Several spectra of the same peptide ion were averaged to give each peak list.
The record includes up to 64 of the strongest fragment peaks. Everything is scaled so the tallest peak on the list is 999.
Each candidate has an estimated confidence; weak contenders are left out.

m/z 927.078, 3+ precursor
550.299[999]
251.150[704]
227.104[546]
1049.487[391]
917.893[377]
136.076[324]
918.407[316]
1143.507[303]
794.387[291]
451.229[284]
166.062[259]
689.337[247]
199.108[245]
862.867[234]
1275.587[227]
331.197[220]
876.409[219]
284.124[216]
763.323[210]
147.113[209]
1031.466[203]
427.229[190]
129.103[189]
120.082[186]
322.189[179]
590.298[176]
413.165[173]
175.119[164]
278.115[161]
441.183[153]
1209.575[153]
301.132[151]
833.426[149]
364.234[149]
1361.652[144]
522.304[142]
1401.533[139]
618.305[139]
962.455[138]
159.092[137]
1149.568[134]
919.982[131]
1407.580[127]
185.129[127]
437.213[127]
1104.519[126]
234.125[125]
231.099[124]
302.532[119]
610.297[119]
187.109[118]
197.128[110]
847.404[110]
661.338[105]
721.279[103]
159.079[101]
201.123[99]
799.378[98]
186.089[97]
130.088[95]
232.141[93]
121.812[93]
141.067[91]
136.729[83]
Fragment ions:
y4 427.229
y5 +Y 590.298
y7 +GF 794.387
y10 +GYE 1143.507
b2 +IH 251.150
b3 +A 322.189
b4 +E 451.229
b5 +V 550.299
b8 +PAD 833.426
b9 +E 962.455
b10 +S 1049.487
b12 +PE 1275.587
y2-H2O 159.079
b10-H2O 1031.466
a5 522.304
PAD internal 284.124
PADE internal 413.165
HAEV internal 437.213
immonium F 120.082
immonium Y 136.076
Peptide matches:
1. IHAEVPADESPEMTEGYEGFYHLAS - 99%
Elemental formula: C123H175N29O43S | Explained intensity: 43% | Protein match: Peptidase T (pepT, P29745) | Protein positions: 241-265 | Order not fixed by the main ion series: I1-H2, P6-D8, P11-E12, M13-E15, G16-E18, G19-F20, H22-S25

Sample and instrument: The sample was sourced from Escherichia coli. The spectra were recorded with HCD fragmentation.